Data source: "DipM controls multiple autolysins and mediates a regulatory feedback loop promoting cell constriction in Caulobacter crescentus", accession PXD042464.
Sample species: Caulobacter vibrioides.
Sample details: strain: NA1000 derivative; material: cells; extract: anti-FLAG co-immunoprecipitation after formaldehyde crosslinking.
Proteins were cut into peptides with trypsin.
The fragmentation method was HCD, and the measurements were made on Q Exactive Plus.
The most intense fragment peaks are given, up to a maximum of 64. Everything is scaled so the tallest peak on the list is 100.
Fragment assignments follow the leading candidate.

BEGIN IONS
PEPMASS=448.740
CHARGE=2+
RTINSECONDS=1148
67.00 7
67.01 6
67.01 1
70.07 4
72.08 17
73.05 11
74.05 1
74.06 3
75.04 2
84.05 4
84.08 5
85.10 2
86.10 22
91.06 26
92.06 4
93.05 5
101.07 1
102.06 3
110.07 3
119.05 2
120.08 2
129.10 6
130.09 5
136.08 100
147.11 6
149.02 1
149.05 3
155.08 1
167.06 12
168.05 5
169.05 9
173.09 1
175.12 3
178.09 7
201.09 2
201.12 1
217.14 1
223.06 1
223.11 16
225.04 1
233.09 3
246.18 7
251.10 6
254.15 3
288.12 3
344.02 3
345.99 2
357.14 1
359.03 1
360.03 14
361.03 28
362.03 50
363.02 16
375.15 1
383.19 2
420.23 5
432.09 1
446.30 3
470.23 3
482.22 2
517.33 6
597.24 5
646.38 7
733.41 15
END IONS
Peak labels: V immonium at 72.08, E-18 immonium at 84.05, K-17 immonium at 84.08, L/I immonium at 86.10, E immonium at 102.06, y1-18 at 129.10, y1-17 at 130.09, Y immonium at 136.08, y1 at 147.11, internal-EA-28 at 173.09, internal-EA at 201.09, internal-SL at 201.12, a2 at 223.11, b2-18 at 233.09, y2 at 246.18, b2 at 251.10, internal-SEA at 288.12, internal-SEAS at 375.15, y4 at 446.30, y5 at 517.33, y6 at 646.38, y7 at 733.41
Candidates: {"YSEASLVK": 0.99}
PTMs: none
Bond coverage: 6 of 7
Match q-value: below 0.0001
From protein: DNA topoisomerase 1 (topA, A0A0H3CA12)
Location: 465-472
Precursor neutral mass: 895.465 Da
Order taken from the database: S5-L6